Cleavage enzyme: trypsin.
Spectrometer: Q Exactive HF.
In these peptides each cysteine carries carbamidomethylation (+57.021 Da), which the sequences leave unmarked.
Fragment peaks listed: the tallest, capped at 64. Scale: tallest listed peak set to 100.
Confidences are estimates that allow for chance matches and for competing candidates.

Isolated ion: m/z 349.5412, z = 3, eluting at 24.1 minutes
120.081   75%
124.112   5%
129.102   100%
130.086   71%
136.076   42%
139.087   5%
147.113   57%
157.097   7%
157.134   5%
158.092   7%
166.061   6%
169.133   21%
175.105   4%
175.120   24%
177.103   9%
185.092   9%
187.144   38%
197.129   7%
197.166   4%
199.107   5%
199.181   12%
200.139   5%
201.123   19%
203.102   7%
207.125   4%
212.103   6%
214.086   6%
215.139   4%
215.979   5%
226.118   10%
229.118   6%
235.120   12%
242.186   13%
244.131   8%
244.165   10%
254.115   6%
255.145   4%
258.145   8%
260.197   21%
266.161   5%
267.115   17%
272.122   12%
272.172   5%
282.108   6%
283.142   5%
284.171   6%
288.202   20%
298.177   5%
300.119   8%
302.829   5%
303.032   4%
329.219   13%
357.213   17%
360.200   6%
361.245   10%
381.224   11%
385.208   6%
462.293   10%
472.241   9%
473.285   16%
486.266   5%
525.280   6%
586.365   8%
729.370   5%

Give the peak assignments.
  147.113 y1
  260.197 y2
  361.245 y3
  462.293 y4
  242.186 b2
  357.213 b3
  129.102 y1-H2O
  130.086 y1-NH3
  385.208 b7-H2O++
  329.219 a3
  472.241 int(KDID)

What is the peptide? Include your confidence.
LKDIDTTIK 99%